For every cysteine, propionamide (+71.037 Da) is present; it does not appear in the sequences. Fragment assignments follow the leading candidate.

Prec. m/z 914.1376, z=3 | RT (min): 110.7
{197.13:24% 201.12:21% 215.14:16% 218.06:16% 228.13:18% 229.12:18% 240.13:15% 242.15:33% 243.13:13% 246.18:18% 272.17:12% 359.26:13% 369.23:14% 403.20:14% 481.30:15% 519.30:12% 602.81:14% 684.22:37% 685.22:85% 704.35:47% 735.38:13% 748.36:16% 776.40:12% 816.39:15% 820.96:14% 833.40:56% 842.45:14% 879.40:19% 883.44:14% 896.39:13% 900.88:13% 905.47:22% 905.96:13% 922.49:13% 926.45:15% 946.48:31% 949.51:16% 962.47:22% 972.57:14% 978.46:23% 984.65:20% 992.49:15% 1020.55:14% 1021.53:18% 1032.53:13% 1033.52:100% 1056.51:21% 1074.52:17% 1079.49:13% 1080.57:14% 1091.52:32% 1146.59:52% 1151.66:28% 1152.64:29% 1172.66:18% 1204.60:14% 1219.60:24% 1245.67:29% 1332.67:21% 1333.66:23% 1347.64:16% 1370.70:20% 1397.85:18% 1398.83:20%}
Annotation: 704.35 [y6]; 833.40 [y7]; 946.48 [y8]; 1033.52 [y9]; 1146.59 [y10]; 1245.67 [y11]; 1091.52 [b10]; 1204.60 [b11]; 1332.67 [b12]; 1370.70 [prec^2]
Putative IDs:
- TFGLDVSEEIIQYVLSIESAEEIR: 0.90
Chemical formula: C122H194N28O43; Precursor error: +2.0 ppm; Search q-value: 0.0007; Source protein: Activating signal cointegrator 1 (TRIP4, Q15650); Observed mass: 2739.391 Da

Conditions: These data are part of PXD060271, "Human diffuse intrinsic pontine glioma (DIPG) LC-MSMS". This sample is of Homo sapiens origin. Digested with trypsin. Note that the data were acquired on Q Exactive HF with HCD fragmentation.